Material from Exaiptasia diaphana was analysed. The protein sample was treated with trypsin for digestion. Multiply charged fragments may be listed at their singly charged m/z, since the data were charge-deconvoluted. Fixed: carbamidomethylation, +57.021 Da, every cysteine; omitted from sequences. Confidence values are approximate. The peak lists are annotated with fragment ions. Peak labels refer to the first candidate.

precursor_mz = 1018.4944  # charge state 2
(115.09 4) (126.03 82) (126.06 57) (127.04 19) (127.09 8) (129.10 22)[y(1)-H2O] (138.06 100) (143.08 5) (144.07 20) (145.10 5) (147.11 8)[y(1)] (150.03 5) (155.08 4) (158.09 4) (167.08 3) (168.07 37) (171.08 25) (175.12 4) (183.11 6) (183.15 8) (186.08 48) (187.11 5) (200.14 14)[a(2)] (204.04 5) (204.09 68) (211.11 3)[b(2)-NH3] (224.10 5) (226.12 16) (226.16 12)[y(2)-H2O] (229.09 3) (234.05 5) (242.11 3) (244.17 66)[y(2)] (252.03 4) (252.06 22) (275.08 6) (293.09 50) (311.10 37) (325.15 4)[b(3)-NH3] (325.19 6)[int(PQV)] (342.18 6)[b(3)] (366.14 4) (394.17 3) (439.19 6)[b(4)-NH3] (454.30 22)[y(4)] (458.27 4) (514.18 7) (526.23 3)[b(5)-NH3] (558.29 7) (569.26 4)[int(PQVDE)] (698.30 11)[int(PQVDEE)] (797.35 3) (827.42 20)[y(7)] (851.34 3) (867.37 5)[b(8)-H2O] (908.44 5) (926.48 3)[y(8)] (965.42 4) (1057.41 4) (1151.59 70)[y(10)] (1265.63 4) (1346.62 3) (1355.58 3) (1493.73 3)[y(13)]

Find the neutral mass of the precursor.
The expression (m/z − 1.00728) × 2 evaluates to 2034.974 Da.

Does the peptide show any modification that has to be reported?
No, none to report.

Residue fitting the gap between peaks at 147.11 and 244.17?
The distance between the peaks is 97.06, which fits the residue mass of proline (P), 97.05.

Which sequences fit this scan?
QVNNSNNNPQVDEEPIPK
Estimated probability: 0.90
Alternative assignments: -

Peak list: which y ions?
y1, y2, y4, y7, y8, y10 and y13.

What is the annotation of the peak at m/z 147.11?
The identity of the m/z 147.11 peak is y(1): the last residue (K), charge 1+.

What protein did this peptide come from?
Folylpolyglutamate synthase (A0A913YNM8), residues 310 to 327.